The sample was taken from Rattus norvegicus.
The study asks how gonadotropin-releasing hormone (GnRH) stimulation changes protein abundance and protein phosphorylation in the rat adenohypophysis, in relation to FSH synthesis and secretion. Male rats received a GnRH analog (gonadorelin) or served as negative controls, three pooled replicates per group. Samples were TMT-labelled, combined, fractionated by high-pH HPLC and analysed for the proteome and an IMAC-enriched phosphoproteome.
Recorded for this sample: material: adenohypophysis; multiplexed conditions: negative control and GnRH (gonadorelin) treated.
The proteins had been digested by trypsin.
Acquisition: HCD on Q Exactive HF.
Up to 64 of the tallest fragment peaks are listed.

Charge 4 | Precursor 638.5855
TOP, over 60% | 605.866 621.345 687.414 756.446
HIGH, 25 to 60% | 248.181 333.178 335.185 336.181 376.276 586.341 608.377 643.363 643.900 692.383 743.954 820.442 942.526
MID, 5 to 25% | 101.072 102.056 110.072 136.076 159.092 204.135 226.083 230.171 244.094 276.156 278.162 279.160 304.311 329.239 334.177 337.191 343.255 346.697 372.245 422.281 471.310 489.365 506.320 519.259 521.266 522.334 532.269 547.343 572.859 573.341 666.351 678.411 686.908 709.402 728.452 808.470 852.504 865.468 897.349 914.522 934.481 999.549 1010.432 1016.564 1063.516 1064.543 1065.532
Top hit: (+229.16)-LYC(+57.02)AQAEGGSEEPSPSGILK(+229.16), probability 90%
Theoretical neutral mass: 2550.3041 Da | Error: +3.4 ppm | Bonds covered: 8 of 19 | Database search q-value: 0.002
Explained peaks:
* 101.072 = Imm-Q
* 102.056 = Imm-E
* 136.076 = Imm-Y
* 230.171 = whole tag
* 343.255 = b1
* 376.276 = y1
* 422.281 = y6^2
* 489.365 = y2
* 506.320 = b2
* 643.363 = y10^2
* 666.351 = b3
* 934.481 = y17-H2O^2
* 1065.532 = b7